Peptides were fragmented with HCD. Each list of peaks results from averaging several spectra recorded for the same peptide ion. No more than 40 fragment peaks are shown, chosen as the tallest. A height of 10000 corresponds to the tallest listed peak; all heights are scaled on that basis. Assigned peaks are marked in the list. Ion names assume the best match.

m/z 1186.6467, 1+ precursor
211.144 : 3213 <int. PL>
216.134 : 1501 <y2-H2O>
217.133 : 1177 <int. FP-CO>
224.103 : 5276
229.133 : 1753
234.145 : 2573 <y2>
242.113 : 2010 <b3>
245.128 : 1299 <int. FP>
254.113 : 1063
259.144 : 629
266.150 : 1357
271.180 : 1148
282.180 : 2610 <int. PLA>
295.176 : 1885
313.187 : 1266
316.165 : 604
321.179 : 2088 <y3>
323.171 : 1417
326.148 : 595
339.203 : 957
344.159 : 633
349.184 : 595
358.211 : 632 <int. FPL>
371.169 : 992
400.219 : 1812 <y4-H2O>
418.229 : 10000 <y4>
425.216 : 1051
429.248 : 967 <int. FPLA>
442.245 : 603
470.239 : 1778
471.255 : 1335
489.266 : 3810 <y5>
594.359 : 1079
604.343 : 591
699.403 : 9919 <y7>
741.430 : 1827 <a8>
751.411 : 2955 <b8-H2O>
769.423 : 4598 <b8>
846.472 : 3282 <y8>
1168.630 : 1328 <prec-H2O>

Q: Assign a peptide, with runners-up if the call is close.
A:
* GPSVFPLAPSSK: 99%

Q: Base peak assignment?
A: m/z 418.229 is identified as y4, representing the last 4 residues (PSSK), charge 1+.

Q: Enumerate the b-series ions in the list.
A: b3 and b8.

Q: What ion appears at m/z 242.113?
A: That's b3 at m/z 242.113, in other words the first 3 residues (GPS), charge 1+.